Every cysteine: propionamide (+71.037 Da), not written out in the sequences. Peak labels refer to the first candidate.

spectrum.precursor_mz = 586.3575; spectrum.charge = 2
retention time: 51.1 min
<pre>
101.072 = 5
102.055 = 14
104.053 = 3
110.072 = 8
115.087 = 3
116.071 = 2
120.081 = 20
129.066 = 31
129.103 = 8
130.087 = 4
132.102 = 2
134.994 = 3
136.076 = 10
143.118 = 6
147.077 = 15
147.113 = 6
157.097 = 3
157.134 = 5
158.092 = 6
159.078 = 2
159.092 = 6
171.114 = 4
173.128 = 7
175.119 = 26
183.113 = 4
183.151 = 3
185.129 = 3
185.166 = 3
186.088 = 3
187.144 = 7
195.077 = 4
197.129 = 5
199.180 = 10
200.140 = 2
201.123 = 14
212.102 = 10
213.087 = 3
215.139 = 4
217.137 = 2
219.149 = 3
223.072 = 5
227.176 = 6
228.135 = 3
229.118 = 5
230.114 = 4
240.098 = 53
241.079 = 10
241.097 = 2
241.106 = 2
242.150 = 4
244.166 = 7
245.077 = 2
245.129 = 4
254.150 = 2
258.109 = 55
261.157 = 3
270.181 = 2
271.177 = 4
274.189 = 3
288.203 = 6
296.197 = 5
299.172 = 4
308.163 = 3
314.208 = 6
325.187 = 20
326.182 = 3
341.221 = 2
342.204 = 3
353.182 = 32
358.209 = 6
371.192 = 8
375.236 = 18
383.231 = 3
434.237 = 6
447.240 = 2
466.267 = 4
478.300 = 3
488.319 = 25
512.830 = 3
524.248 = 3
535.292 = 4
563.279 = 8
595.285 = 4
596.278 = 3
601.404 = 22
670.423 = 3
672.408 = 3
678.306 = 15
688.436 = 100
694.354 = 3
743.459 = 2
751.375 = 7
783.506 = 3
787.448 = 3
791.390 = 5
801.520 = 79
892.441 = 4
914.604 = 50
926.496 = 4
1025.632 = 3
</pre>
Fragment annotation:
m/z 688.436: y6
m/z 801.520: y7
m/z 258.109: b2
m/z 240.098: b2-H2O
m/z 914.604: y8
m/z 353.182: b3-H2O
m/z 175.119: y1
m/z 488.319: y4
m/z 601.404: y5
m/z 375.236: y3
m/z 201.123: internal LS
m/z 102.055: a1
m/z 199.180: internal IL-CO
m/z 241.079: b2-NH3
m/z 371.192: b3
m/z 173.128: internal LS-CO
m/z 227.176: internal IL
m/z 158.092: y1-NH3
m/z 314.208: internal ILS
m/z 358.209: y3-NH3
m/z 288.203: y2
m/z 296.197: internal ILS-H2O
m/z 101.072: Q immonium
m/z 183.113: internal LS-H2O
m/z 230.114: a2
m/z 271.177: y2-NH3
m/z 242.150: internal QI
m/z 466.267: b4-H2O
m/z 670.423: y6-H2O
m/z 783.506: y7-H2O
m/z 1025.632: y9-NH3
m/z 512.830: y9-H2O++
Peptide candidates: {"EQILSLLSLR": "99%"}
Elemental formula: C52H94N14O16
Monoisotopic mass: 1170.6972 Da
Precursor neutral mass: 1170.700 Da

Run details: Peptides were produced with trypsin as the protease. The measurements were made on Q Exactive.